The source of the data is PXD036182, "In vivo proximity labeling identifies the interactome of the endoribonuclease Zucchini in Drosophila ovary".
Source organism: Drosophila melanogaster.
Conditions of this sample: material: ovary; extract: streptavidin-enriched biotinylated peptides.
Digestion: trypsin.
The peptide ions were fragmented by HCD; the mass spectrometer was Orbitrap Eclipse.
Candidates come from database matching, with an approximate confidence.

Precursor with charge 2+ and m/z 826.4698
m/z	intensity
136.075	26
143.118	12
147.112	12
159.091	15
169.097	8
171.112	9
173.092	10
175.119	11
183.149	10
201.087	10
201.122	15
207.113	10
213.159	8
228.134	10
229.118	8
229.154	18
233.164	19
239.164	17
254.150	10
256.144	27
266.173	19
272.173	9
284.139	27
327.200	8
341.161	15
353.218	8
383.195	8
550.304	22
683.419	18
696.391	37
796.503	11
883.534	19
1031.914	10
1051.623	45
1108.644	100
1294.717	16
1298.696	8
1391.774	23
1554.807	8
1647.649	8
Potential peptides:
#1 FIPWGPASIQVALPR [high, 99%]
PTMs: none | Molecular formula: C80H122N20O18 | Calculated monoisotopic mass: 1650.9246 Da | Explained intensity: 65% | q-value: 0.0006 | Protein: Tubulin gamma-2 chain (gammaTub37C, P42271) | Organism: Drosophila melanogaster | Cleavage: one end was not made by the enzyme | Residues the ladder does not order: F1-I2, P6-A7, Q10-L13
Annotated peaks: internal-VA-CO 143.118; immonium W 159.091; internal-PA 169.097; internal-VA 171.112; y1 175.119; internal-SI 201.122; internal-QV 228.134; a2 233.164; internal-PW-CO 256.144; y2 272.173; internal-PW 284.139; internal-PWG 341.161; y6 683.419; y13++ 696.391; y7 796.503; y8 883.534; y10 1051.623; y11 1108.644; y12 1294.717; y13 1391.774